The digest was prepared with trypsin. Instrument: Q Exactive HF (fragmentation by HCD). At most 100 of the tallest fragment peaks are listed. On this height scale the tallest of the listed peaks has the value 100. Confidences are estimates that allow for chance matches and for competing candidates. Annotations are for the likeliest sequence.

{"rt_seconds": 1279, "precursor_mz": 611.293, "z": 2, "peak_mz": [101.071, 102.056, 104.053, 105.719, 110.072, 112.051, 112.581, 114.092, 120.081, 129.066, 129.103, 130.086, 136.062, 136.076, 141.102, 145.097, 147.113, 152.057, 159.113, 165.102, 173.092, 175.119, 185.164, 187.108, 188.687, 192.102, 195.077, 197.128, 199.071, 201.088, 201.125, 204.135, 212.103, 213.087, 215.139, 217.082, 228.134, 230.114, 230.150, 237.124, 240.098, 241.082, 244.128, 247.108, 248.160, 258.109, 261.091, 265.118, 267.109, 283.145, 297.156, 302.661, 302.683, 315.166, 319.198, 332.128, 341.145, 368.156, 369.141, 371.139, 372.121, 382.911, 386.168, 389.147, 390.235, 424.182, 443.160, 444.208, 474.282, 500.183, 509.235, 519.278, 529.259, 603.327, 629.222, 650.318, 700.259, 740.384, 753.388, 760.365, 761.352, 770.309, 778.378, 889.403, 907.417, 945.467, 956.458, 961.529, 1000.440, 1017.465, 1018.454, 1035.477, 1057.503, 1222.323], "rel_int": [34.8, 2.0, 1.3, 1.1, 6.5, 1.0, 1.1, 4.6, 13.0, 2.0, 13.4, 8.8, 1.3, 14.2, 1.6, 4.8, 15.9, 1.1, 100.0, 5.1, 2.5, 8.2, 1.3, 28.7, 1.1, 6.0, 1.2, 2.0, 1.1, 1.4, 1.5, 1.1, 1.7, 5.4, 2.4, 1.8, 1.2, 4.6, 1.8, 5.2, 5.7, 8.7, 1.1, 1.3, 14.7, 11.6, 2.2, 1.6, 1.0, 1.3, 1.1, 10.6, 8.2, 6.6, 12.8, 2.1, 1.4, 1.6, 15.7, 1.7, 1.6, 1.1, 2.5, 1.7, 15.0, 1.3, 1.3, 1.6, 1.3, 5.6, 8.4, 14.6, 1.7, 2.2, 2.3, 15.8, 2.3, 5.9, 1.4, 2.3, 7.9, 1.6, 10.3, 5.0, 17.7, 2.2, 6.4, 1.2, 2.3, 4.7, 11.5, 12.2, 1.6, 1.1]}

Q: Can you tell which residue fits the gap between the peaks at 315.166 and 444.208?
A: Gap of 129.042 observed, consistent with residue mass 129.043 for glutamate (E).

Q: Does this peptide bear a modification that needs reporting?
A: No reportable modification.

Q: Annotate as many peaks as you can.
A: immonium Q 101.071, immonium E 102.056, immonium M 104.053, y1-H2O 129.103, y1-NH3 130.086, AT-CO internal 145.097, y1 147.113, a2 159.113, AT internal 173.092, b2 187.108, EA internal 201.088, VQ internal 228.134, QE-CO internal 230.114, y2-H2O 230.150, QE-H2O internal 240.098, AAT internal 244.128, y2 248.160, QE internal 258.109, ME internal 261.091, b3-H2O 297.156, b3 315.166, y3 319.198, MEA internal 332.128, QEQ-H2O internal 368.156, EQM-H2O internal 371.139, QEQ internal 386.168, EQM internal 389.147, y4 390.235, b4 444.208, y9-H2O++ 509.235, y5 519.278, y6 650.318, y7-H2O 760.365, y7-NH3 761.352, y7 778.378, y8-H2O 889.403, y8 907.417, y9-H2O 1017.465, y9-NH3 1018.454, y9 1035.477

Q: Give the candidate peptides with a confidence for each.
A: SVQEQMEAATK 0.99

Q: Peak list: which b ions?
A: b2, b3 and b4.